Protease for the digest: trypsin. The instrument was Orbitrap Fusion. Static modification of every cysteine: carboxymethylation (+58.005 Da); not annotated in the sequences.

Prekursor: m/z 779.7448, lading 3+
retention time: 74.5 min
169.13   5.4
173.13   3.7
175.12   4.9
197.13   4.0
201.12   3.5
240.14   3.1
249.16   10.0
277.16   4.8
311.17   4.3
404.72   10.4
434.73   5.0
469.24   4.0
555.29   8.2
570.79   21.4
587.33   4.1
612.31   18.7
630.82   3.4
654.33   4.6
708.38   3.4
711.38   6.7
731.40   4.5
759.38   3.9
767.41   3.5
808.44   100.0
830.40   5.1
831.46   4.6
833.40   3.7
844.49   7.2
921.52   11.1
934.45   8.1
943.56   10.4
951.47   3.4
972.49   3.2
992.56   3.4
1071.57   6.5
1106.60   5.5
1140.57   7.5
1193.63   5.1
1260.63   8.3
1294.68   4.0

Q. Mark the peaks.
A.
- 175.12: y1
- 555.29: y5
- 612.31: y6
- 711.38: y7
- 808.44: y8
- 404.72: y8^2
- 921.52: y9
- 992.56: y10
- 1106.60: y11
- 1193.63: y12
- 1294.68: y13
- 277.16: b2
- 587.33: b6
- 249.16: a2
- 169.13: int(PV-CO)
- 197.13: int(PV)
- 240.14: int(PAA)
- 311.17: int(PAAA)
- 469.24: int(PAAAAS)

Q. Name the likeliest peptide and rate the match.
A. LYPAAAASGQLTSNALPVGPGPER (99%)

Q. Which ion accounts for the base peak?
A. Ion y8 is the peak at m/z 808.44: the last 8 residues (PVGPGPER), charge 1+.

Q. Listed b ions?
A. b2 and b6.